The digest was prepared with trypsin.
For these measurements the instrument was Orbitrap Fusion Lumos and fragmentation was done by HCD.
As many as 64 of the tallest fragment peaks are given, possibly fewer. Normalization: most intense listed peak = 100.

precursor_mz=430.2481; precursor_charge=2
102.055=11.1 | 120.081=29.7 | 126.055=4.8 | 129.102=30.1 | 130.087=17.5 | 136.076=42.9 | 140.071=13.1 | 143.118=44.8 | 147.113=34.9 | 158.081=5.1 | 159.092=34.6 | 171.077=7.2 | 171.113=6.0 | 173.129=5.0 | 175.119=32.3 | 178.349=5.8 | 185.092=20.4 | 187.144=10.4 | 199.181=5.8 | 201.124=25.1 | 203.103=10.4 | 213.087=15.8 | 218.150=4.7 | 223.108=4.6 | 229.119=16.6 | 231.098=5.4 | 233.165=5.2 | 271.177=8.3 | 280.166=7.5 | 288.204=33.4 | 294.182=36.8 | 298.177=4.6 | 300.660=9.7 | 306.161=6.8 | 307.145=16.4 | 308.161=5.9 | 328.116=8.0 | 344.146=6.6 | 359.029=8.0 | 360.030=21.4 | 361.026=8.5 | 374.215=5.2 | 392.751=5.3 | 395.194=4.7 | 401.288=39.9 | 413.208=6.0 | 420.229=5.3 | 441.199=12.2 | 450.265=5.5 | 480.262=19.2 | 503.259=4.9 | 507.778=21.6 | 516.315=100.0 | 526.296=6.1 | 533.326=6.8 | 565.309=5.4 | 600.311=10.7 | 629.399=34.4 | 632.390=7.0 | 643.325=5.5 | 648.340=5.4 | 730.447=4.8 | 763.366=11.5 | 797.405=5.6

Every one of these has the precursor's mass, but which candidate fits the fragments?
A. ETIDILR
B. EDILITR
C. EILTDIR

A fits best.

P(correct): 0.95
Annotated peaks:
y4+ 516.315
y3+ 401.288
y5+ 629.399
y2+ 288.204
y1+ 175.119
b2-H2O+ 213.087
b4-H2O+ 441.199
a1+ 102.055
a2+ 203.103
y2-NH3+ 271.177
b2+ 231.098
y6+ 730.447